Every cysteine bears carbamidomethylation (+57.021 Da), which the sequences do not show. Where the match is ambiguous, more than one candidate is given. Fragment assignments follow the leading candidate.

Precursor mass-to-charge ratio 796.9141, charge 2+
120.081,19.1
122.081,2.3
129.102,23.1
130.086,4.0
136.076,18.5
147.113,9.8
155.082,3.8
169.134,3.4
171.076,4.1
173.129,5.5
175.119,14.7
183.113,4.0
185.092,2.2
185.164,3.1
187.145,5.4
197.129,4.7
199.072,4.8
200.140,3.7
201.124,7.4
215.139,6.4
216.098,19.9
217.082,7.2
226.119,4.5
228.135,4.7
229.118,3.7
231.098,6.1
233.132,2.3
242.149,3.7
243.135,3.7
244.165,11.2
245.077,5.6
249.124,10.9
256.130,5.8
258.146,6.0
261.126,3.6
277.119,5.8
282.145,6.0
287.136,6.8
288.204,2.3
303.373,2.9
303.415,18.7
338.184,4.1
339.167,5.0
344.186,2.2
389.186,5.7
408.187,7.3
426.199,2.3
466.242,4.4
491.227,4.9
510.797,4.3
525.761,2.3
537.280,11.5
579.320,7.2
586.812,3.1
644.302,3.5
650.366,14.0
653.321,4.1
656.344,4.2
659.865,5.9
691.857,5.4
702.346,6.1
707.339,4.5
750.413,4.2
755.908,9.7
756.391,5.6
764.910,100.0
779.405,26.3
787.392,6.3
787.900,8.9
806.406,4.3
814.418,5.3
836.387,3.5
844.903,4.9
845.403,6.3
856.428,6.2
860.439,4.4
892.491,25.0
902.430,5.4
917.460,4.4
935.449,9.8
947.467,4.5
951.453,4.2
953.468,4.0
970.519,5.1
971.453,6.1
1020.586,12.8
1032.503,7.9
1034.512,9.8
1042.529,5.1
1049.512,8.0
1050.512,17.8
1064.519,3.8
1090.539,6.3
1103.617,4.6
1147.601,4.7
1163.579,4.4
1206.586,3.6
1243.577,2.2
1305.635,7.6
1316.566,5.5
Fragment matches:
175.119	y(1) +R
338.184	y(2) +Y
466.242	y(3) +Q
537.280	y(4) +A
650.366	y(5) +L
779.405	y(6) +E
892.491	y(7) +L
1020.586	y(8) +K
510.797	y(8)^2
656.344	y(11)^2 +GSM(ox)
691.857	y(12)^2 +A
282.145	b(3) +(pyro)-QVA
339.167	b(4) +G
426.199	b(5) +S
814.418	b(8) +M(ox)KL
1103.617	y(9)-CH4SO
659.865	y(12)-CH4SO^2
408.187	b(5)-H2O
750.413	b(8)-CH4SO
183.113	a(2)
764.910	p-CH4SO^2
787.900	p-H2O^2
216.098	AGS internal
228.135	VAG internal
136.076	immonium Y
Peptide: (pyro)-QVAGSM(ox)KLELAQYR
ID confidence: strong
Chemical formula: C69H113N19O22S | Theoretical neutral mass: 1591.8028 Da | Explained intensity: 42% | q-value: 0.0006

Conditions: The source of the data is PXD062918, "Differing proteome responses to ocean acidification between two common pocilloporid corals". Organism(s): Stylophora pistillata. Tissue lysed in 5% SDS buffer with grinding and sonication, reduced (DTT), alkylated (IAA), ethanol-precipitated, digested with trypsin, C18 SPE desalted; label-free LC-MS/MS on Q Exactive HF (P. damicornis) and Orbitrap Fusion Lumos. Experimental condition: material: whole body tissue; treatment: seawater pCO2 ~480 ppm (control); time: 62 days; medium: seawater at 28 C; method: Q Exactive HF, label-free. The sample was digested using trypsin. Tandem mass spectra were obtained by HCD.